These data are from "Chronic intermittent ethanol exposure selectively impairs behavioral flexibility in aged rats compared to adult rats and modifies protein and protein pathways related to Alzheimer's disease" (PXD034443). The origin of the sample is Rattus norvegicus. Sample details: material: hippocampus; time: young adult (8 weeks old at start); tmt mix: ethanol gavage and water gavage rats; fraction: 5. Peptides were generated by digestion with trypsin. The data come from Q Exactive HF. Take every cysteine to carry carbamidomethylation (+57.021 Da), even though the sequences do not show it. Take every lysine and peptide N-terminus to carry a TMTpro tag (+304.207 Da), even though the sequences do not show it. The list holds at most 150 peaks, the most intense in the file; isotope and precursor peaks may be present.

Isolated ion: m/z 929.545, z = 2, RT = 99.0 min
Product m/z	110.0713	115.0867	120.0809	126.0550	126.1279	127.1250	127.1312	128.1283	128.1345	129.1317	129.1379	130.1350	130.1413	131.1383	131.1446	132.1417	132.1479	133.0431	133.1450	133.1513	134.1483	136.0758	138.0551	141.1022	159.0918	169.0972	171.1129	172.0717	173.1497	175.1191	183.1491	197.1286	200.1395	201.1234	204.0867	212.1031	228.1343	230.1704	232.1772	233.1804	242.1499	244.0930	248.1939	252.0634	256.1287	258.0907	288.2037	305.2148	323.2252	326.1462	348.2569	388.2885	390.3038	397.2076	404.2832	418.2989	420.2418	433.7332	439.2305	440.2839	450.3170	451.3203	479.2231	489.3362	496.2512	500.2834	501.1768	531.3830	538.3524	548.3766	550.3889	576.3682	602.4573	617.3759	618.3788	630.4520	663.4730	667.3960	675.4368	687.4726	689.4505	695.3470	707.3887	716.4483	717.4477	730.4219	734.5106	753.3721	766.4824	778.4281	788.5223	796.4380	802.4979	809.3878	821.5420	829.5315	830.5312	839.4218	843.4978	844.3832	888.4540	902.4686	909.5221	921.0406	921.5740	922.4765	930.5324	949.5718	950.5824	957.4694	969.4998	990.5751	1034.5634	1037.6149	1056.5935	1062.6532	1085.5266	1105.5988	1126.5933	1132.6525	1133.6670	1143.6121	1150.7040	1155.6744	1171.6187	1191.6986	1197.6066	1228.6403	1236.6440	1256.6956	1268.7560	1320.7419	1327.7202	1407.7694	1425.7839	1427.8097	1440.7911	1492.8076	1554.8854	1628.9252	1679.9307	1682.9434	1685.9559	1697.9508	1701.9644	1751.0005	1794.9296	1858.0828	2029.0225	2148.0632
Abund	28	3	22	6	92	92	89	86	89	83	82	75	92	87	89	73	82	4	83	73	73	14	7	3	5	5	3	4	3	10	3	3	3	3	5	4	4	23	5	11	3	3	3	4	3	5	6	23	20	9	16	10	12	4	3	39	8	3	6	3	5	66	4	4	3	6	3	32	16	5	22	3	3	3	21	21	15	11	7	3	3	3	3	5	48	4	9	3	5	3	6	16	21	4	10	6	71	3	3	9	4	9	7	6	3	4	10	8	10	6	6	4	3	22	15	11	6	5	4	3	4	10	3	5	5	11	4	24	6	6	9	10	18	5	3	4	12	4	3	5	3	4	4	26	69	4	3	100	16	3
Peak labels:
immonium F: 120.0809
reporter ion: 126.1279
reporter ion: 127.1250
reporter ion: 127.1312
reporter ion: 128.1283
reporter ion: 128.1345
reporter ion: 129.1317
reporter ion: 129.1379
reporter ion: 130.1350
reporter ion: 130.1413
reporter ion: 131.1383
reporter ion: 131.1446
reporter ion: 132.1417
reporter ion: 132.1479
reporter ion: 133.1450
reporter ion: 133.1513
reporter ion: 134.1483
intact tag: 305.2148
a1: 390.3038
b1: 418.2989
y1: 451.3203
b2: 531.3830
y2: 538.3524
a3: 602.4573
b3: 630.4520
y3: 667.3960
b4: 687.4726
y4-H2O: 778.4281
y4: 796.4380
b5: 802.4979
y5: 909.5221
prec-NH3 2+: 921.0406
a6: 921.5740
b6: 949.5718
y6: 1056.5935
b7: 1062.6532
y7: 1171.6187
b8: 1191.6986
y8: 1228.6403
b9: 1320.7419
y9: 1327.7202
b10: 1407.7694
y10: 1440.7911
prec: 1858.0828
Matches: {"LLVGDFIEESK": "high, 99%"}
Molecular formula: C73[13C]14H142N14[15N]4O25
Monoisotopic mass: 1857.0745 Da
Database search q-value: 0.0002
Neutral mass: 1857.075 Da
Order not shown by the fragments: none